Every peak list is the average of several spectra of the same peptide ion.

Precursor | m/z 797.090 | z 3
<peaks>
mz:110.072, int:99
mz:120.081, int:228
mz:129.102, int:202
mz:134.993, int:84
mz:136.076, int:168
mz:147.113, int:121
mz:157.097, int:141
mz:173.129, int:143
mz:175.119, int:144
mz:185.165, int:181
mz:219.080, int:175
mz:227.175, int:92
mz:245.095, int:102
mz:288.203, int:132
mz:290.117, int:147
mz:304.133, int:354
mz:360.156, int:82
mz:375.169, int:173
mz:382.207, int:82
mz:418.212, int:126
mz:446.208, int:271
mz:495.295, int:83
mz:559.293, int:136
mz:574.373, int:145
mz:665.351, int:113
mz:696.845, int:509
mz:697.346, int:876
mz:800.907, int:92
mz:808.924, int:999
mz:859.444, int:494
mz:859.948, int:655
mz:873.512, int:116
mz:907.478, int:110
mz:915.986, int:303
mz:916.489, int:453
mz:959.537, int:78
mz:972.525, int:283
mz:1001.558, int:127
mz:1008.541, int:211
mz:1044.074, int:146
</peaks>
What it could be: {"GVM[Oxidation]AALLTPFDQQQALDKASLR": "near certain"}
PTMs: oxidation on M3 | Theoretical neutral mass: 2388.2471 Da | Intensity explained: 65% | Bonds covered: 12 of 21 | Species: Escherichia coli
Assignments: 175.119 is y1 | 288.203 is y2 | 574.373 is y5 | 873.512 is y8 | 1001.558 is y9 | 808.924 is y14(2+) | 859.444 is y15(2+) | 915.986 is y16(2+) | 157.097 is b2 | 304.133 is b3 | 375.169 is b4 | 446.208 is b5 | 559.293 is b6 | 907.478 is y16-NH3(2+) | 382.207 is b5-CH4SO | 495.295 is b6-CH4SO | 129.102 is a2 | 418.212 is a5 | 219.080 is int(M[Oxidation]A) | 227.175 is int(LL) | 290.117 is int(M[Oxidation]AA) | 360.156 is int(PFD) | 120.081 is imm(F) | 859.948 is y15(2+) 13C | 916.489 is y16(2+) 13C

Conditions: The analysed material came from Escherichia coli. The data were collected using HCD fragmentation.